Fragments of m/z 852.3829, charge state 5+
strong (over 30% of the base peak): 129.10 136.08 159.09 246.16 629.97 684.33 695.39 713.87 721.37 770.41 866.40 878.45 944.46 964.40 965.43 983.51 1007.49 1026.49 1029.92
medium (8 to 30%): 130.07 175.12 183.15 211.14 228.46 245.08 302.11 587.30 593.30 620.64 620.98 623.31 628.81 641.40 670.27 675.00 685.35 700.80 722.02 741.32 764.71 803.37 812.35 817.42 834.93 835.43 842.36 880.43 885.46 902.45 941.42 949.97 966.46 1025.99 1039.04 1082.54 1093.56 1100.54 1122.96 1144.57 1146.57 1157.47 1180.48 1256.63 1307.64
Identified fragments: [(136.08, "imm Y"), (159.09, "imm W"), (175.12, "y1"), (245.08, "internal-DE"), (246.16, "y2"), (302.11, "internal-WD"), (623.31, "y5"), (628.81, "y10++"), (700.80, "b14++"), (713.87, "y12++"), (741.32, "b8"), (770.41, "y13++"), (812.35, "b9"), (834.93, "y14++"), (835.43, "y14++ M+1"), (842.36, "b17++"), (866.40, "y7"), (885.46, "y15++"), (949.97, "y16++"), (964.40, "b19++"), (1007.49, "y17++"), (1029.92, "b20++"), (1093.56, "y9"), (1100.54, "y18++"), (1122.96, "b21++"), (1157.47, "b12"), (1180.48, "b22++"), (1256.63, "y10")]
Possible identities:
* SSTHGEAAAETDSRPADEDMWDETELGLYKVNEYVDAR: 99%
Chemical formula: C179H269N49O70S; Calculated monoisotopic mass: 4256.8717 Da; Order not shown by the fragments: S1-A8, E10-D12, S13-R14, P15-D17, E18-D19, G27-L28, K30-V31, N32-E33, Y34-D36
Probable second peptide in the scan: LRVDFADTEHRYQQQYLQPLPLTHYELVTDAFGHR/5 at m/z 852.23, with y7 803.37, b7 817.42, y8 902.45, y10 1144.57, y11 1307.64

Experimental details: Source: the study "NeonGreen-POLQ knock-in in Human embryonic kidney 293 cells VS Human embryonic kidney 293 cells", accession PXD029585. Species: Homo sapiens. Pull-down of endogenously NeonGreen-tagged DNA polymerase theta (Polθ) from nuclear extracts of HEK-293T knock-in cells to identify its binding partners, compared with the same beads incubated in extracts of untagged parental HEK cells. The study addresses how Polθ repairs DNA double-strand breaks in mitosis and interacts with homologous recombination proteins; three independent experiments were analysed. Sample details: strain: HEK-293T; material: nuclear extract; extract: mNeonGreen-Trap immunoprecipitation. Peptides were produced with trypsin as the protease. These are HCD spectra acquired on Orbitrap Exploris 480.